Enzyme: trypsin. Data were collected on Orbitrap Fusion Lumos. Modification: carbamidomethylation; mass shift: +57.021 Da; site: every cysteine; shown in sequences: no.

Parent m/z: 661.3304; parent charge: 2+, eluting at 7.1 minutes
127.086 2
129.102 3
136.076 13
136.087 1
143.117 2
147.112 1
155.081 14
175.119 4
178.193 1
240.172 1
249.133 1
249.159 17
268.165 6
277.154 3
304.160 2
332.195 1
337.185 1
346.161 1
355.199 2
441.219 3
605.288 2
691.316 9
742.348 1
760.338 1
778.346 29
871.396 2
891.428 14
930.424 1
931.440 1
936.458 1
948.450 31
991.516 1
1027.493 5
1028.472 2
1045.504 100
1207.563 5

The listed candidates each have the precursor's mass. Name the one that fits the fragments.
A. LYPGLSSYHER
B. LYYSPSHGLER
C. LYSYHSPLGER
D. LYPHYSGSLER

Answer: A

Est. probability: 0.99
Peak assignments: [(127.086, "int(PG-CO)"), (136.076, "imm Y"), (155.081, "int(PG)"), (175.119, "y(1)"), (249.159, "a(2)"), (268.165, "int(PGL)"), (277.154, "b(2)"), (304.160, "y(2)"), (346.161, "y(5)^2"), (355.199, "int(PGLS)"), (441.219, "y(3)"), (605.288, "int(PGLSSY)"), (691.316, "y(5)"), (760.338, "y(6)-H2O"), (778.346, "y(6)"), (891.428, "y(7)"), (948.450, "y(8)"), (1027.493, "y(9)-H2O"), (1028.472, "y(9)-NH3"), (1045.504, "y(9)")]